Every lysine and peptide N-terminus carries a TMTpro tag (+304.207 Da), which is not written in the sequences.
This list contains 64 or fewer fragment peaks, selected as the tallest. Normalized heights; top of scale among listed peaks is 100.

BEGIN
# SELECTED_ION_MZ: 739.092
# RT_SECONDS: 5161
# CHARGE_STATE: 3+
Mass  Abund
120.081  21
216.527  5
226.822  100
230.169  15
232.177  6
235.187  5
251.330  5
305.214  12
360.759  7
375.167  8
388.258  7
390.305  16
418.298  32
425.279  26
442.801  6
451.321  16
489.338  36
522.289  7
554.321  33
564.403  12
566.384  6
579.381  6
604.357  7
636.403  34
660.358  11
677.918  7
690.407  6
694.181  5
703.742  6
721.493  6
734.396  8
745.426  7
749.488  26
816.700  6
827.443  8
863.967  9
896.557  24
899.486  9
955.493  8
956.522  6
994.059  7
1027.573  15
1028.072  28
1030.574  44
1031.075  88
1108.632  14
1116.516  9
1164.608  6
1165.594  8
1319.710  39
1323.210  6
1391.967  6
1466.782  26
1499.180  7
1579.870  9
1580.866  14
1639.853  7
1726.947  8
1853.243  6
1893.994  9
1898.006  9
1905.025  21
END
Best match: LAFLFPDEEERLK 99%
Modified residues: only the fixed ones | Molecular formula: C91[13C]14H165N19[15N]4O28 | Monoisotopic mass: 2214.2546 Da | Bonds covered: 10 of 12
Peak annotations: immonium F 120.081, whole tag 305.214, y3++ 360.759, a1+ 390.305, b1+ 418.298, y4++ 425.279, y1+ 451.321, b2+ 489.338, y6++ 554.321, y2+ 564.403, b3+ 636.403, y8++ 660.358, a4+ 721.493, b4+ 749.488, y11++ 863.967, b5+ 896.557, y12++ 899.486, b7+ 1108.632, y8+ 1319.710, y9+ 1466.782, y10+ 1579.870, y10+ isotope 1580.866, y11+ 1726.947

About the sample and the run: Peptides were generated by digestion with trypsin. Spectrometer: Orbitrap Fusion Lumos.